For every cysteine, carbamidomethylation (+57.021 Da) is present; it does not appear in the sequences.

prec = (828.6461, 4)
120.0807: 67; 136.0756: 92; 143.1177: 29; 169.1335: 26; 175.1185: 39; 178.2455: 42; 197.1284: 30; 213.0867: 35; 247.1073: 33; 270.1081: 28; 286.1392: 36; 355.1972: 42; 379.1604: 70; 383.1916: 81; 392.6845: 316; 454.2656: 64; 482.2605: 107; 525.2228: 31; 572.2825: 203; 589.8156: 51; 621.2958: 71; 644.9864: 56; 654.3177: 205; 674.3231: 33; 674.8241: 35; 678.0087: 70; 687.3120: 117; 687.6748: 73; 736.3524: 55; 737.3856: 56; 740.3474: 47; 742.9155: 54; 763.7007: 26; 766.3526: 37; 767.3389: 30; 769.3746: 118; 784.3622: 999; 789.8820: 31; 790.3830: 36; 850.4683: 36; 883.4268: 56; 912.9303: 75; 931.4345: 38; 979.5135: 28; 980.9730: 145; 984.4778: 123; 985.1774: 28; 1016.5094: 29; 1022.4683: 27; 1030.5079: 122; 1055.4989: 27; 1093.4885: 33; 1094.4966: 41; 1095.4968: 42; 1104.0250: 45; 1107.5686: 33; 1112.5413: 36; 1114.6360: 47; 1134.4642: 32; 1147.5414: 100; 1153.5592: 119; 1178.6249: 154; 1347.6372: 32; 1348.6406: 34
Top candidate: not identified
Measured neutral mass: 3310.555 Da

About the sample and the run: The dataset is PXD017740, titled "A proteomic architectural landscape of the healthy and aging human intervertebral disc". Sample source (organism): Homo sapiens. The sample: material: intervertebral disc; extract: 4M guanidine hydrochloride extract, tryptic peptides; fraction: high pH reversed-phase fraction 2. Protein cleavage by trypsin. Recorded with HCD fragmentation (instrument: Orbitrap Fusion Lumos).